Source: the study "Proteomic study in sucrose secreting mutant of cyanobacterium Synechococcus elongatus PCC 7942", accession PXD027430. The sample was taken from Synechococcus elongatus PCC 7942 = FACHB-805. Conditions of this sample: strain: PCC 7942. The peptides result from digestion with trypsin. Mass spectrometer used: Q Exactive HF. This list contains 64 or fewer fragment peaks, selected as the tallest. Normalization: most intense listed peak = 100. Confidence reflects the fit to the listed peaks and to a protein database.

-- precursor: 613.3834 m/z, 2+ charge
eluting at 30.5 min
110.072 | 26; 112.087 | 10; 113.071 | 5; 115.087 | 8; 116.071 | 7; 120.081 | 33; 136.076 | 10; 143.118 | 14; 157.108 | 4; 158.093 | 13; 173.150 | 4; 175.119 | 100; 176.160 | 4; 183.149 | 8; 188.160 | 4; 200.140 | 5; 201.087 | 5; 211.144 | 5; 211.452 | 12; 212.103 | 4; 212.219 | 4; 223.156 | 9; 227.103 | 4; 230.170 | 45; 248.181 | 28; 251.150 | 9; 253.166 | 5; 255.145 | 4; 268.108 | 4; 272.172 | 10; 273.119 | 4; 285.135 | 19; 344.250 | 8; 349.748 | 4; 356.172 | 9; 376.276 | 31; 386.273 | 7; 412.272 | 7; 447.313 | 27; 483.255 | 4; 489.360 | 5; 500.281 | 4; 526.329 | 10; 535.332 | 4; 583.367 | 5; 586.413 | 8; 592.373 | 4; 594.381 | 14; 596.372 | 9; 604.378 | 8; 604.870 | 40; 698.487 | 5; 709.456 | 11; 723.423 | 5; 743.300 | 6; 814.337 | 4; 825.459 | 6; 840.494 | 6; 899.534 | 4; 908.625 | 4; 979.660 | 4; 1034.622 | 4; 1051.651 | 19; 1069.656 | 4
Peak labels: 175.12 -> y1 +R, 500.28 -> y4 +PID, 840.49 -> y7 +VQL, 386.27 -> b1 +[TMT6plex]-R, 412.27 -> b5²⁺, 1051.65 -> b7 +ID, 526.33 -> b7²⁺, 157.11 -> y1-H2O, 158.09 -> y1-NH3, 273.12 -> y2-NH3, 483.26 -> y4-NH3, 723.42 -> y6-H2O, 596.37 -> b3-NH3, 709.46 -> b4-NH3, 1034.62 -> b7-NH3, 604.38 -> p-H2O²⁺, 604.87 -> p-NH3²⁺, 112.09 -> imm. R-NH3, 230.17 -> whole tag
Top candidate: [TMT6plex]-RVQLPIDR
Chance of being right: 95%
Modified residues: a TMT 6/10/11-plex tag on the N-terminus
Precursor neutral mass: 1224.752 Da
Residues whose order the peaks leave open: V2-L4, I6-D7